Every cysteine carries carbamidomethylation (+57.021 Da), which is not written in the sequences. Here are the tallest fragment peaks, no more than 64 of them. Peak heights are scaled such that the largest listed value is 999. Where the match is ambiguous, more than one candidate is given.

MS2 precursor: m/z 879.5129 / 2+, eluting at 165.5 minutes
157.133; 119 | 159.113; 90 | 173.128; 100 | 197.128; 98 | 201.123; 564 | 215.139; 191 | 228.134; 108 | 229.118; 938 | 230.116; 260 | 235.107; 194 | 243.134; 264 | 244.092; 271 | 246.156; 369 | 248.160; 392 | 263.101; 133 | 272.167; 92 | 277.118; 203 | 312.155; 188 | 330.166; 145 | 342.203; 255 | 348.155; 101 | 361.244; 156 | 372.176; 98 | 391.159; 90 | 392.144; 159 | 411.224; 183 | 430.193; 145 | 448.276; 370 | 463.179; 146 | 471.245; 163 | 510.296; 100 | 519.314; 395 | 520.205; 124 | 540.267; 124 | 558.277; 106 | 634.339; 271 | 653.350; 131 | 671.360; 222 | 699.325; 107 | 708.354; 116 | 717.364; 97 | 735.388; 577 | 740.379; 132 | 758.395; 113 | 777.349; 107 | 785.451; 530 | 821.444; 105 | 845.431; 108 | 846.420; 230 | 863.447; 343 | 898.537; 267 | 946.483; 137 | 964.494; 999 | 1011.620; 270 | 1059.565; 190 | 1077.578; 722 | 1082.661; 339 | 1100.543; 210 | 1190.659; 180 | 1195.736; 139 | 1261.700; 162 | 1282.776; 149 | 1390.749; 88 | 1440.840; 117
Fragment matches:
y(2) +AR: 246.156
y(7): 785.451
y(8) +L: 898.537
y(9) +L: 1011.620
y(10) +A: 1082.661
y(11) +L: 1195.736
y(12) +S: 1282.776
y(14) +GT: 1440.840
Likeliest peptide: GFIGTSLALLPTILDAR (0.99)
Elemental formula: C81H136N20O23
Error: +1.4 ppm
Intensity explained: 15%
Bond coverage: 8 of 16
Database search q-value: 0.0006
From protein: Acetylornithine deacetylase (argE1, Q1LLZ1)
Neutral mass: 1757.011 Da
Order not shown by the fragments: G1-I3, G4-T5, P11-D15, A16-R17
Likely interfering peptide: VELESLSVQDFEAILTQTDASLTK, charge 3, m/z 879.79; its peaks: b(2) 229.118, y(2) 248.160, b(3) 342.203, y(3) 361.244, y(4) 448.276, b(4) 471.245, y(5) 519.314, b(5) 558.277, y(6) 634.339, b(6) 671.360, y(7) 735.388, b(7) 758.395, y(8) 863.447, y(9) 964.494, y(10) 1077.578, b(10) 1100.543, y(11) 1190.659, y(12) 1261.700, y(13) 1390.749

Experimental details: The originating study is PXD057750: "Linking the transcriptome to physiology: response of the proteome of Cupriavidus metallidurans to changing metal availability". Source species: Cupriavidus metallidurans CH34. The sample: medium: Tris-buffered mineral salt medium with sodium gluconate. Cleavage enzyme: trypsin. Instrument used: Orbitrap Exploris 480. Fragmentation used: HCD.